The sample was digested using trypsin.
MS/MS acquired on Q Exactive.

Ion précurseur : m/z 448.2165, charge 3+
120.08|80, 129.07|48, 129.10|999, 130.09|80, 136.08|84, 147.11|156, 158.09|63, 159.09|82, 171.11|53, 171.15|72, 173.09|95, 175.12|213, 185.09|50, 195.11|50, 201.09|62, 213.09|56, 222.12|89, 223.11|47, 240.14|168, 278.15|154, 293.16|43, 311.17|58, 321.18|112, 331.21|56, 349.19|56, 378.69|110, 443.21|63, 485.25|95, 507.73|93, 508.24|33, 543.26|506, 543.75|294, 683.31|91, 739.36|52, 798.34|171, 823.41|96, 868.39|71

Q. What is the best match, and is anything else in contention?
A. EKAEEDRYFR, probability 99%

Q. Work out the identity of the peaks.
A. 175.12 [y1] | 485.25 [y3] | 321.18 [y4(2+)] | 378.69 [y5(2+)] | 443.21 [y6(2+)] | 507.73 [y7(2+)] | 543.26 [y8(2+)] | 158.09 [y1-NH3] | 739.36 [y5-NH3] | 868.39 [y6-NH3] | 240.14 [b2-H2O] | 311.17 [b3-H2O] | 120.08 [F immonium] | 136.08 [Y immonium]

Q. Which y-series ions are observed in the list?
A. y1, y3, y4, y5, y6, y7 and y8.

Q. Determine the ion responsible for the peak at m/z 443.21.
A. At m/z 443.21: y6(2+), corresponding to the last 6 residues (EDRYFR), charge 2+.

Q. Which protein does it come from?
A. ATPase inhibitor, mitochondrial (Atp5if1, Q03344), residues 51 to 60; it is shared, with other genes numbering 1.

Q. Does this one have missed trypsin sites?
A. The count is 2, after K2 and R7.